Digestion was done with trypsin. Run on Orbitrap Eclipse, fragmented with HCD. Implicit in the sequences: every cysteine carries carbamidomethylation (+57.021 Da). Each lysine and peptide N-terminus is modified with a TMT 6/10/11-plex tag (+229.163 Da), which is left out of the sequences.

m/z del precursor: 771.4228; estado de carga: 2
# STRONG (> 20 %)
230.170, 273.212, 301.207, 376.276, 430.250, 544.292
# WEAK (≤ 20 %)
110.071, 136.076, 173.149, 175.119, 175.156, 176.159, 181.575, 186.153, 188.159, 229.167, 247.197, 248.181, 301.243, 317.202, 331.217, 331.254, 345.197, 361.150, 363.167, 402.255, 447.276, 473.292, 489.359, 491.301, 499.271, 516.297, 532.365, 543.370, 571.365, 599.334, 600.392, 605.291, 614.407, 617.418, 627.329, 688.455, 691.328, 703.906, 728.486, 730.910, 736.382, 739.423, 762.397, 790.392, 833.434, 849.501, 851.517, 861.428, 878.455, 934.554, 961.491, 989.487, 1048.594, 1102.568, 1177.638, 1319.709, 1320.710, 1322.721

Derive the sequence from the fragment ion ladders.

From precursor m/z 771.4228 and charge 2+, the neutral mass comes to 1540.831 Da.

Stepping through the y ions from the C-terminus, beginning from water plus a proton (19.018):
y1 376.276: +357.258 = K(+229.16)
y2 489.359: +113.083 = L/I
y3 617.418: +128.059 = Q
y4 688.455: +71.037 = A
y5 851.517: +163.062 = Y
Last y ion to whole peptide (MH+): 690.32 = a stretch of undetermined residues

In the b series, reading runs from the N-terminus and begins at a proton (1.007):
b1 301.207: +300.200 = A with the terminal +229.16
b2 430.250: +129.043 = E
b3 544.292: +114.042 = N
b4 691.328: +147.036 = M(+15.99)

Peptide: AENM[Oxidation]YAQIK | calculated mass: 1540.833 Da. Telling L from I takes more than these masses.

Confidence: 99%
Identified fragments: 230.170 is cleaved tag | 376.276 is y(1) | 544.292 is b(3) | 430.250 is b(2) | 273.212 is a(1) | 301.207 is b(1) | 790.392 is b(5)-CH4SO | 516.297 is a(3) | 861.428 is b(6)-CH4SO | 989.487 is b(7)-CH4SO | 627.329 is b(4)-CH4SO | 739.423 is prec-CH4SO²⁺ | 489.359 is y(2) | 402.255 is a(2) | 688.455 is y(4) | 617.418 is y(3) | 136.076 is Y immonium | 851.517 is y(5) | 1048.594 is y(7)-CH4SO | 934.554 is y(6)-CH4SO | 1102.568 is b(8)-CH4SO | 600.392 is y(3)-NH3 | 1177.638 is y(8)-CH4SO | 691.328 is b(4) | 363.167 is int(YAQ)